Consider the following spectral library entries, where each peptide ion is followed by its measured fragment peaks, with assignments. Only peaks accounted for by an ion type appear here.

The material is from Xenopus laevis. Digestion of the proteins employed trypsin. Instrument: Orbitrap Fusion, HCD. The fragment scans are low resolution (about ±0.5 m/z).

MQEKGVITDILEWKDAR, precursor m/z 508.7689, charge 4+
159.1 18 Imm-W
175.1 13 y1
229.1 15 y2-NH3
246.1 100 y2
260.1 16 b2
338.3 13 y5²⁺ or y8-H2O³⁺
361.1 25 y3
393.8 21 b7²⁺
459.3 28 y7²⁺
489.2 27 y4
490.3 10 y4 iso1
499.3 22 b4-H2O
515.7 23 y8²⁺
573.5 32 y9²⁺
624.0 43 y10²⁺
673.3 38 b6
675.3 58 y5
676.2 18 y5 iso1
680.4 14 y11²⁺
758.5 14 y13²⁺
786.4 15 b7
804.3 58 y6
805.4 28 y6 iso1
917.4 39 y7
918.4 22 y7 iso1
Certainty: 0.99